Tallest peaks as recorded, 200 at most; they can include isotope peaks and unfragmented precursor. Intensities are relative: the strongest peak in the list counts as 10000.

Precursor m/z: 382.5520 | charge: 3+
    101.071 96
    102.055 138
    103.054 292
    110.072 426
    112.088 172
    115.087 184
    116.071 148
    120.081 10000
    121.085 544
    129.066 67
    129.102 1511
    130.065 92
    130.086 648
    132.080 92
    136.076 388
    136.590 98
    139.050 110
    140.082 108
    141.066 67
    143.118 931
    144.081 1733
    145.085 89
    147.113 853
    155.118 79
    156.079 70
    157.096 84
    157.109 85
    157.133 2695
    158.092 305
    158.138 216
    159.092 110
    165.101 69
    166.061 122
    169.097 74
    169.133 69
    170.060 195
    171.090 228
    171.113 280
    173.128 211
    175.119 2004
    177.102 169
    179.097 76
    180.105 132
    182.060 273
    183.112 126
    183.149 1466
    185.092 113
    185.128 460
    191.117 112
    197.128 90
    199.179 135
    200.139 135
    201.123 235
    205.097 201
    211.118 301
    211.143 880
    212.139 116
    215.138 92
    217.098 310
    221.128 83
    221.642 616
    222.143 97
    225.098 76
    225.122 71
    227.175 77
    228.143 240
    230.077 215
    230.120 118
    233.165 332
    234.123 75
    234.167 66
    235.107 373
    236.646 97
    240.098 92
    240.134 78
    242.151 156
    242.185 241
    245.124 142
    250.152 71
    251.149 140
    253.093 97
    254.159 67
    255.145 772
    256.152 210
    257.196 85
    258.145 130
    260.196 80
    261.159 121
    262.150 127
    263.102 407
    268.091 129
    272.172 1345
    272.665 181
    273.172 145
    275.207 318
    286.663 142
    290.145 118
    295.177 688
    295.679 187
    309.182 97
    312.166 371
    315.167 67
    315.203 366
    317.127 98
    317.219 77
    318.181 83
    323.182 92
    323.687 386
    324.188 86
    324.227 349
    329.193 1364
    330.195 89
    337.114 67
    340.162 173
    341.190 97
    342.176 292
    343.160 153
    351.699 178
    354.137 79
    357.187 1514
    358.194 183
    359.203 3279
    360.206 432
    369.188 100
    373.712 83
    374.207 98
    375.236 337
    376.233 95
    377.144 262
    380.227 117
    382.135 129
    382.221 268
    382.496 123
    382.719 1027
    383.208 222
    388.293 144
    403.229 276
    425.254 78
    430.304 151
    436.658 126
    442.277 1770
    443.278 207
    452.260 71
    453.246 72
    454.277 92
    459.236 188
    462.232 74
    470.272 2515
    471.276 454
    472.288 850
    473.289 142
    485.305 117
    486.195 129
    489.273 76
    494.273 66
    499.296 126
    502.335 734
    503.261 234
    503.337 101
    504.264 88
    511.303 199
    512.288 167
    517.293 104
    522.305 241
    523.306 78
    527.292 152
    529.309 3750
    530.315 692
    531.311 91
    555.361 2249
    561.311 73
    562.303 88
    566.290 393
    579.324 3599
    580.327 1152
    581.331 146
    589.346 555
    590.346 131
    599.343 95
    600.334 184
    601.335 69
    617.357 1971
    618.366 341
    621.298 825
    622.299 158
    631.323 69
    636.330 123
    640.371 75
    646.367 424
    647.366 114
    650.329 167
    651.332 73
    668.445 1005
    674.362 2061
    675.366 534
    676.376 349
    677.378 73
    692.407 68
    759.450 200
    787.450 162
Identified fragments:
102.055	imm. E
112.088	imm. R-NH3
120.081	imm. F
121.085	imm. F iso1
136.590	y2^2
143.118	internal GL-CO
157.096	internal SP-CO
157.109	y1-H2O
158.092	y1-NH3
171.113	internal GL
173.128	internal LS-CO
175.119	y1
177.102	internal FG-CO
179.097	b3^2
180.105	y3^2
183.112	internal LS-H2O
185.092	internal SP
201.123	internal LS
205.097	internal FG
211.118	b2-NH3
228.143	b2
233.165	internal LF-CO
234.167	internal LF-CO iso1
236.646	y4^2
240.134	internal GLS-H2O
254.159	y2-H2O
255.145	y2-NH3
256.152	y5-H2O^2
258.145	internal GLS
261.159	internal LF
272.172	y2
273.172	y2 iso1
318.181	internal LFG
329.193	a3
330.195	a3 iso1
340.162	b3-NH3
341.190	y3-H2O
342.176	y3-NH3
357.187	b3
358.194	b3 iso1
359.203	y3
360.206	y3 iso1
442.277	a4
443.278	a4 iso1
452.260	b4-H2O
453.246	b4-NH3
454.277	y4-H2O
470.272	b4
471.276	b4 iso1
472.288	y4
473.289	y4 iso1
511.303	y5-H2O
512.288	y5-NH3
529.309	y5
530.315	y5 iso1
646.367	a6
647.366	a6 iso1
674.362	b6
675.366	b6 iso1
759.450	a7
787.450	b7
Proposed sequence: ARELFGLSPR
Estimated confidence: 99%
PTMs: none; Mass error: -1.0 ppm; Cleavages seen: 8 of 9; Measured neutral mass: 1144.634 Da; Order not shown by the fragments: A1-R2

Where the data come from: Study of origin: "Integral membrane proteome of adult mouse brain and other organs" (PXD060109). Taxonomy: Mus musculus. The sample: genotype: wild type; material: forebrain; extract: integral membrane fraction (carbonate-extracted); time: adult. Cleavage enzyme: trypsin.